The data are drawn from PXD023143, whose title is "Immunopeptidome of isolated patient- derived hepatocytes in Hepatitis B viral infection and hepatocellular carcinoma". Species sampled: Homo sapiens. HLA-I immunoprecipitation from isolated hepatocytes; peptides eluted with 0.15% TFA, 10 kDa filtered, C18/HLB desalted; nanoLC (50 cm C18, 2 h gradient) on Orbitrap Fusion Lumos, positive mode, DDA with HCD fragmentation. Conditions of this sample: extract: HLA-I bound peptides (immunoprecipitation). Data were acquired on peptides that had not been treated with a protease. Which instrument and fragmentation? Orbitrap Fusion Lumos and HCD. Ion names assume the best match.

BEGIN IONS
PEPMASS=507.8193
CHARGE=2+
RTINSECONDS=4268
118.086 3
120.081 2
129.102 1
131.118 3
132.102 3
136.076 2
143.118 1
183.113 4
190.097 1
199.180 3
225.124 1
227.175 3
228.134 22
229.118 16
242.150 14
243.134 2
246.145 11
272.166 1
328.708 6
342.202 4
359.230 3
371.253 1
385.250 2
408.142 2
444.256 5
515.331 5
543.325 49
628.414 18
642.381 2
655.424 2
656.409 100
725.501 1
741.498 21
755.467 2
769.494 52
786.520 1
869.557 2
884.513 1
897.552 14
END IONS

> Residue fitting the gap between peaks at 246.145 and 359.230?
They sit 113.085 apart, and that matches leucine or isoleucine (L/I) (residue mass 113.084).

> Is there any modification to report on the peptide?
None to report.

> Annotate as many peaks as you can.
118.086 y1, 199.180 internal IL-CO, 227.175 internal IL, 228.134 y2-H2O, 229.118 y2-NH3, 242.150 internal LQ, 246.145 y2, 272.166 b5++, 328.708 b6++, 342.202 y3-NH3, 359.230 y3, 385.250 b7++, 444.256 b4, 515.331 a5, 543.325 b5, 628.414 a6, 656.409 b6, 741.498 a7, 769.494 b7, 869.557 a8, 897.552 b8

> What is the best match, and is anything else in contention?
#1 RSSLVILQV, confident, 99%